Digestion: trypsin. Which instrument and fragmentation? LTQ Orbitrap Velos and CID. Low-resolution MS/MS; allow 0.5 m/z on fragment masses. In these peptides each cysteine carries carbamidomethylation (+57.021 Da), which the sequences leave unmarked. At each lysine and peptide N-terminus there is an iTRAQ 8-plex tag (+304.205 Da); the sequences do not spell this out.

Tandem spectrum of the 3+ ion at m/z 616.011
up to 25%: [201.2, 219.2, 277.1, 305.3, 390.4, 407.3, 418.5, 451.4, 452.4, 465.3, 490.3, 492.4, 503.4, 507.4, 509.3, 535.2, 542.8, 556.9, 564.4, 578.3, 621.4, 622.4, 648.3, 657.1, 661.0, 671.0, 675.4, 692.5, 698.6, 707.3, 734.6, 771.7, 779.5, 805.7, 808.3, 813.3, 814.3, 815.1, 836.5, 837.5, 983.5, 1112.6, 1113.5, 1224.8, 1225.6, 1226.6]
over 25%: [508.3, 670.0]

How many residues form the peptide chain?
It has 10 residues.

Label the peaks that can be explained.
451.4 is y1 +K | 508.3 is y2 +G | 621.4 is y3 +L | 734.6 is y4 +L | 465.3 is b1 +C | 578.3 is b2 +L | 707.3 is b3 +E | 836.5 is b4 +E | 983.5 is b5 +F | 492.4 is b5++ | 1112.6 is b6 +E | 556.9 is b6++ | 1225.6 is b7 +L | 670.0 is b8++ +L | 698.6 is b9++ +G | 661.0 is b8-H2O++ | 452.4 is y1 iso1 | 509.3 is y2 iso1 | 622.4 is y3 iso1 | 837.5 is b4 iso1 | 1113.5 is b6 iso1 | 1226.6 is b7 iso1

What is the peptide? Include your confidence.
CLEEFELLGK
Estimated probability: 99%

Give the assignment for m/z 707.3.
At m/z 707.3 the ion is b3, which denotes the first 3 residues (CLE), charge 1+.

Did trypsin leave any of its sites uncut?
No.

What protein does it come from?
Eukaryotic translation initiation factor 3 subunit C (Eif3c, B5DFC8, Rattus norvegicus), residues 79 to 88.